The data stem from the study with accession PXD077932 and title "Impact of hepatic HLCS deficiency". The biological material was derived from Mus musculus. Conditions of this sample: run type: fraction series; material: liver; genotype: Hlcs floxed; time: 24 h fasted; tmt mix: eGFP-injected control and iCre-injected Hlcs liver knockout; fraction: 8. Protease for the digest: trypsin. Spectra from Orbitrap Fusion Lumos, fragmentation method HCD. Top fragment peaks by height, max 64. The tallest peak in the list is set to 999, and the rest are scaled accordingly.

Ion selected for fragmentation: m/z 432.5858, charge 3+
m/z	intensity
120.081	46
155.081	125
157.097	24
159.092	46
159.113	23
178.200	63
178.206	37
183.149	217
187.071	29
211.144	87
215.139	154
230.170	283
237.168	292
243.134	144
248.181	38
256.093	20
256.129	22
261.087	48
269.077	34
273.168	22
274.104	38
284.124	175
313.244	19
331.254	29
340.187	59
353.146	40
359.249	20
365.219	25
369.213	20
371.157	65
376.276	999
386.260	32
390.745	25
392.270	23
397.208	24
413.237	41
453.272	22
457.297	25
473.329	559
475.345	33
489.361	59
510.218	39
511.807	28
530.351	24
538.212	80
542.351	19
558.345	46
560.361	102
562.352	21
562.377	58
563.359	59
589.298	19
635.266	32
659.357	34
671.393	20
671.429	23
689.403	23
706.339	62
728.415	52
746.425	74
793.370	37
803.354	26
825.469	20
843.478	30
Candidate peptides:
1. IEPIPGESPK[+229.1629]: very strong, 99%
Modifications: a TMT 6/10/11-plex tag on K10 | Calculated mass: 1294.7336 Da | Mass error: +1.6 ppm | Intensity explained: 74% | Bond coverage: 8 of 9 | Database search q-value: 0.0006 | Protein match: Eukaryotic translation initiation factor 5B (Eif5b, Q05D44)
What each peak is: [(155.081, "int PG"), (183.149, "int PI-CO"), (187.071, "int GE"), (211.144, "int PI"), (215.139, "a2"), (230.170, "tag ion"), (237.168, "y2++"), (243.134, "b2"), (256.093, "int GES-H2O"), (274.104, "int GES"), (284.124, "int PGE"), (340.187, "b3"), (359.249, "y1-NH3"), (365.219, "int PIPG"), (371.157, "int PGES"), (376.276, "y1"), (397.208, "int IPGE"), (413.237, "y6-H2O++"), (453.272, "b4"), (473.329, "y2"), (542.351, "y3-H2O"), (560.361, "y3"), (671.393, "y4-H2O"), (689.403, "y4"), (728.415, "y5-H2O"), (746.425, "y5"), (825.469, "y6-H2O"), (843.478, "y6")]